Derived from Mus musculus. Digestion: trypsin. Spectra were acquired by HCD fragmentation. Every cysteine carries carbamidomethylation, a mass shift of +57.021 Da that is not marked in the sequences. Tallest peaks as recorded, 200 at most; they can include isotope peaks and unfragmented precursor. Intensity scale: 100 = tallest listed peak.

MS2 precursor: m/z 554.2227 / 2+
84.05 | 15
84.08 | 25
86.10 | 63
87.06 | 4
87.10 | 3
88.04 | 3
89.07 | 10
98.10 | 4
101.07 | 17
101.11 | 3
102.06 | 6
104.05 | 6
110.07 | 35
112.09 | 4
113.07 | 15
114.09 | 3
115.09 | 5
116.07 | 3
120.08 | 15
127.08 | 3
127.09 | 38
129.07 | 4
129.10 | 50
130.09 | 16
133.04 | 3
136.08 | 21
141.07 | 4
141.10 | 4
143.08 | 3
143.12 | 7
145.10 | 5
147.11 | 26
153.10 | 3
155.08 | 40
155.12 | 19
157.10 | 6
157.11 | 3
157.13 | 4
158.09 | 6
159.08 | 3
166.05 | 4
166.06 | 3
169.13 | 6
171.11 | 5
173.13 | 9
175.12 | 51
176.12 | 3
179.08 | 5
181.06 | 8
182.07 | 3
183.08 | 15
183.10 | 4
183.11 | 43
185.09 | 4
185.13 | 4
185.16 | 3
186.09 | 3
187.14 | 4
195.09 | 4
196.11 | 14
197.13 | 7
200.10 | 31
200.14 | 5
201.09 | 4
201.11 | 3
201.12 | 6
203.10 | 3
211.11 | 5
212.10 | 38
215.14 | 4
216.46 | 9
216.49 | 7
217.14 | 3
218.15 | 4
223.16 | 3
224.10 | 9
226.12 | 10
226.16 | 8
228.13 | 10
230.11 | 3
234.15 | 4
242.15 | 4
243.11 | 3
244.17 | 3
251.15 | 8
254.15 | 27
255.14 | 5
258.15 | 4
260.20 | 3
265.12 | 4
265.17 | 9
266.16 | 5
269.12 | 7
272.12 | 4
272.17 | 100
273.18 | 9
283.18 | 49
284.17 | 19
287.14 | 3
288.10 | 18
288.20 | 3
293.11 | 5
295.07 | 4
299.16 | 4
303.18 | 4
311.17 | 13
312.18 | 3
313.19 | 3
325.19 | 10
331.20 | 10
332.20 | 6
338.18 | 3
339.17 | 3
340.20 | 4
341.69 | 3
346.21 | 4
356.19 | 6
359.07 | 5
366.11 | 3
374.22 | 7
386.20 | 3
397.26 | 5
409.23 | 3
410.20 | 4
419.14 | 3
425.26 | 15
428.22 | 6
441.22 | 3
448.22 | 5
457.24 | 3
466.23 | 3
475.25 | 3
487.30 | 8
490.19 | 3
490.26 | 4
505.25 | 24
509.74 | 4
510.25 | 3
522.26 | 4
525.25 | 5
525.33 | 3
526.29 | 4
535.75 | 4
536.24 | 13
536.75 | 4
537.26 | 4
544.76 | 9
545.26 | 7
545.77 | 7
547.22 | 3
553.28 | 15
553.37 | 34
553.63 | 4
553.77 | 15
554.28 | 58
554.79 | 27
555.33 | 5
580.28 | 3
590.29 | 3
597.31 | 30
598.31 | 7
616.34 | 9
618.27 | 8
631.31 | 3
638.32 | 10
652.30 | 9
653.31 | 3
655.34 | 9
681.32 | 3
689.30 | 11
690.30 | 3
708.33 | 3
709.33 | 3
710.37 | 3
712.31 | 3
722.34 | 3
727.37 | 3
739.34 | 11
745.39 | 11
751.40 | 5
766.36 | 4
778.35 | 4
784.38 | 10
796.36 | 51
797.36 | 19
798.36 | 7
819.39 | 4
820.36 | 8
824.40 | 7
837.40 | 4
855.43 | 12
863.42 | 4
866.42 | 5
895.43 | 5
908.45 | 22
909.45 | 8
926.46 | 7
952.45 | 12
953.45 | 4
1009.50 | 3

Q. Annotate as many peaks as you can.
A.
m/z 87.06: Imm-N
m/z 88.04: Imm-D
m/z 104.05: Imm-M
m/z 112.09: Imm-R-NH3
m/z 113.07: a1+
m/z 133.04: Imm-C(cam)
m/z 141.07: b1+
m/z 157.11: y1-H2O+
m/z 158.09: y1-NH3+
m/z 175.12: y1+
m/z 176.12: y1+ isotope
m/z 224.10: b2-CH4SO+
m/z 255.14: y2-NH3+
m/z 272.17: y2+
m/z 273.18: y2+ isotope
m/z 288.10: b2+
m/z 419.14: b3+
m/z 547.22: y4+
m/z 618.27: y5+
m/z 689.30: y6+
m/z 690.30: y6+ isotope

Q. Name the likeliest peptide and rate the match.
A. [+26.0157]-NM[+15.9949]MAACDPR (prob. 0.85); or [+26.0157]-NMM[+15.9949]AACDPR (prob. 0.05)
The fragments leave the site open.

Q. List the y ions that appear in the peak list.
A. y1, y2, y4, y5 and y6.

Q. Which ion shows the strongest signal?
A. Ion: y2+. m/z: 272.17. Corresponds to the last 2 residues (PR), charge 1+.

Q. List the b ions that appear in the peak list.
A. b1, b2 and b3.